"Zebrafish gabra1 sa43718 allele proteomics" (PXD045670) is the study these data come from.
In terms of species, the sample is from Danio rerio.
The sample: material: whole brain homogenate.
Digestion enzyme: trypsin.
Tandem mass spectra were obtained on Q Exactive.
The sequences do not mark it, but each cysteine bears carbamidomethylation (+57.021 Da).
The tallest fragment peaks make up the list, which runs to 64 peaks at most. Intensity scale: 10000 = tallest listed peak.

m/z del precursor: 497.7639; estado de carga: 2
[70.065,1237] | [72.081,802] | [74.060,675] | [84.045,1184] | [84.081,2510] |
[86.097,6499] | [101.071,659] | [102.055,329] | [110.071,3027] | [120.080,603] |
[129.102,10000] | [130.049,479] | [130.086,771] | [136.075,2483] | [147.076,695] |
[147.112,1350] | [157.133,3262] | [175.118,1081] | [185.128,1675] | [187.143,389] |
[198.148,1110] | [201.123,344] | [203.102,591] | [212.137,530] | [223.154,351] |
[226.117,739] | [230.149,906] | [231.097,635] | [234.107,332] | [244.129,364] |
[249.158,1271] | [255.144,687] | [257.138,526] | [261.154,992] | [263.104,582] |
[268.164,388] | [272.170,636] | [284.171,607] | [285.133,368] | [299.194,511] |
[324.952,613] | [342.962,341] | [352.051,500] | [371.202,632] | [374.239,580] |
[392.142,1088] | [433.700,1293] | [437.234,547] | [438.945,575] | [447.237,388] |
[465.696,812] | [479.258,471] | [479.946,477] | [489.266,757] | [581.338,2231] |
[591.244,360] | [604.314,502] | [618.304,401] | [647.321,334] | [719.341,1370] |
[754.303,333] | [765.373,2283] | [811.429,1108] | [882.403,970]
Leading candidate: TKFEDLNK
Estimated confidence: 99%
Calculated mass: 993.5131 Da | Matched intensity: 45% | Cleavages seen: 7 of 7 | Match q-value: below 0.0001 | Precursor neutral mass: 993.513 Da
Fragment assignments: 74.060 is a1; 84.045 is imm(E-H2O); 84.081 is imm(K-NH3); 86.097 is imm(L/I); 102.055 is imm(E); 120.080 is imm(F); 129.102 is y1-H2O; 130.086 is y1-NH3; 147.112 is y1; 212.137 is b2-H2O; 230.149 is b2; 244.129 is y2-NH3; 261.154 is y2; 374.239 is y3; 392.142 is int. FED; 447.237 is y7²⁺; 489.266 is y4; 618.304 is y5; 765.373 is y6